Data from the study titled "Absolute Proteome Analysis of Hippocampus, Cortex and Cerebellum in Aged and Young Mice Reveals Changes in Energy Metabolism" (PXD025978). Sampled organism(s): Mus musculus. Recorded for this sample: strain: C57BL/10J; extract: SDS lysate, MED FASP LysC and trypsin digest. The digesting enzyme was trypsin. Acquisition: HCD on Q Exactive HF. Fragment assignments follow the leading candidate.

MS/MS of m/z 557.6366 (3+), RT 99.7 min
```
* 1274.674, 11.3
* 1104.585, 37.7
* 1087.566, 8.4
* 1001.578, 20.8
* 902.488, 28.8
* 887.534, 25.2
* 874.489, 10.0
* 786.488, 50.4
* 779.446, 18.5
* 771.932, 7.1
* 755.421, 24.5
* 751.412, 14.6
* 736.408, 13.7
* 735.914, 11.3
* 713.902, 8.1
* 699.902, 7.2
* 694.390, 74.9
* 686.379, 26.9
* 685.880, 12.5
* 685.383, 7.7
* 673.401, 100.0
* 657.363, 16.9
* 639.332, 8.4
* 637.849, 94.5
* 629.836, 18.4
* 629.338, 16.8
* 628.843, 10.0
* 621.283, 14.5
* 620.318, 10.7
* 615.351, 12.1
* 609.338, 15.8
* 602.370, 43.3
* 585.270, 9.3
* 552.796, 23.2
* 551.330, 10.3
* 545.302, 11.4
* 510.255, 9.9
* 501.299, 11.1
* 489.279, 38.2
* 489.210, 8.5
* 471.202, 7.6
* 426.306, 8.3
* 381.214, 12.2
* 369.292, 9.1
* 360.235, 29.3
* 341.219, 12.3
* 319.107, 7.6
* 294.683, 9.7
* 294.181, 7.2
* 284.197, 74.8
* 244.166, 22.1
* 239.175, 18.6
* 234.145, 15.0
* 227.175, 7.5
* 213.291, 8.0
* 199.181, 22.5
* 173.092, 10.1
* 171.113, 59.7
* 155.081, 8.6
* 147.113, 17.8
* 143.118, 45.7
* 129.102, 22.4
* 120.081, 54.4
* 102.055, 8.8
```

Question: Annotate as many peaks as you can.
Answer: 147.11 y1 +K, 234.15 y2 +S, 381.21 y3 +F, 510.26 y4 +E, 751.41 y6 +LQ, 629.84 y10(2+), 686.38 y11(2+) +L, 735.91 y12(2+) +V, 129.10 y1-H2O, 621.28 y5-NH3, 551.33 b5-H2O, 755.42 b7-H2O, 902.49 b8-H2O, 102.06 a1, 173.09 a2, 120.08 imm F

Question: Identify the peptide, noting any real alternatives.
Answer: EAVLRFGFLQEFSK
ID confidence: 0.99